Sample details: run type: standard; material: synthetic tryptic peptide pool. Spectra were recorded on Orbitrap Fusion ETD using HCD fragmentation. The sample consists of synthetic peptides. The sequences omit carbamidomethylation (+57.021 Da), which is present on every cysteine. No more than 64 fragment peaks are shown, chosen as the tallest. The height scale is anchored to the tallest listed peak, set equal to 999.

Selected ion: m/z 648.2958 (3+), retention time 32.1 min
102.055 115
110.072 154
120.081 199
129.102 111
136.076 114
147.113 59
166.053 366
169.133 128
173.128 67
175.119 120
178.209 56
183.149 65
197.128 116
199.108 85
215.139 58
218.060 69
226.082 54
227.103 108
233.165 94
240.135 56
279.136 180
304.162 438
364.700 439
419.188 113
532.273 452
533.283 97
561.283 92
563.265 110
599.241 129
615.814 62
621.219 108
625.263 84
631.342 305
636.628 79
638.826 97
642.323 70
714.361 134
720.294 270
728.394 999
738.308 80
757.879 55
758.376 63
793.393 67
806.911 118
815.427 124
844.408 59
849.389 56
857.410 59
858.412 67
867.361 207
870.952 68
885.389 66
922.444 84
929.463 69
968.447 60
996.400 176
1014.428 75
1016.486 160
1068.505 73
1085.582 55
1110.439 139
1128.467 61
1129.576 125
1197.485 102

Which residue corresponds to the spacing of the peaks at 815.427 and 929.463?
The two peaks differ by 114.036; this matches asparagine (N), residue mass 114.043.

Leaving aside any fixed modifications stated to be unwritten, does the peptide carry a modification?
No, there is none to report.

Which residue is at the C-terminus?
R, arginine.

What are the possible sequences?
EGGEEHVFENSPVLDER (prob. 0.99)

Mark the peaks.
175.119 -> y_1, 304.162 -> y_2, 419.188 -> y_3, 532.273 -> y_4, 631.342 -> y_5, 728.394 -> y_6, 364.700 -> y_6++, 815.427 -> y_7, 929.463 -> y_8, 738.308 -> b_7, 1014.428 -> b_9, 1128.467 -> b_10, 226.082 -> b_3-H2O, 621.219 -> b_6-H2O, 720.294 -> b_7-H2O, 867.361 -> b_8-H2O, 996.400 -> b_9-H2O, 1110.439 -> b_10-H2O, 1197.485 -> b_11-H2O, 599.241 -> b_11-H2O++, 102.055 -> a_1, 169.133 -> PV-CO internal, 197.128 -> PV internal, 110.072 -> immonium H, 120.081 -> immonium F, 533.283 -> y_4 13C